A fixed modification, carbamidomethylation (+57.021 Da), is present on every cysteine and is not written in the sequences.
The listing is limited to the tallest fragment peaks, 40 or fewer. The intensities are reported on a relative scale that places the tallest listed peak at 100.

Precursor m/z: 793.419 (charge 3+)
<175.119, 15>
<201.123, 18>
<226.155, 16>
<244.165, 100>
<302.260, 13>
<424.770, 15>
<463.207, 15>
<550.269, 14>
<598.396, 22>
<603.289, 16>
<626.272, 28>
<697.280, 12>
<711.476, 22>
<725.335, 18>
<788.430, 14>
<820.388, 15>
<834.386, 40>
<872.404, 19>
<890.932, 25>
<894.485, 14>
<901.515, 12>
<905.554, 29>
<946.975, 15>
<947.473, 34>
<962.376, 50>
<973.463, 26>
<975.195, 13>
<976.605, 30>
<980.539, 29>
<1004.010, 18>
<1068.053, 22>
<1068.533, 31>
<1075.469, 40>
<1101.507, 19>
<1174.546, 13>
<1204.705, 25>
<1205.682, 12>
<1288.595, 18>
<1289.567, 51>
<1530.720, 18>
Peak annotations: y2 (244.165), y5 (598.396), y6 (711.476), y7²⁺ (424.770), y8 (905.554), y9 (976.605), y11 (1204.705), b5 (603.289), b8 (962.376), b9 (1075.469), b10 (1174.546), b11 (1289.567), b14 (1530.720), b15²⁺ (834.386), b16²⁺ (890.932), b17²⁺ (947.473), b18²⁺ (1004.010), b19²⁺ (1068.053), y2-H2O (226.155), int SL (201.123)
What it could be:
* MRSLDEN[Deamidated]DLVDIAGHILLQPK (confidence 95%)
Elemental formula: C103H172N28O34S
Monoisotopic mass: 2377.2311 Da
Cleavages seen: 13 of 20
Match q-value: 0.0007
From protein: Photosystem II extrinsic protein V (psbV, D1J771)
Residues: 128-148
Species: Ectocarpus siliculosus

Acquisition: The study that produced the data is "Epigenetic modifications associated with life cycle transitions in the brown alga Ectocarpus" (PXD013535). The specimen is from Ectocarpus siliculosus. Conditions of this sample: strain: Ec32; material: histones from isolated nuclei; extract: acid-extracted histones, SDS-PAGE gel band, protease digest. Cleavage enzyme: trypsin. Fragmentation was carried out by HCD, with Q Exactive HF-X as the instrument.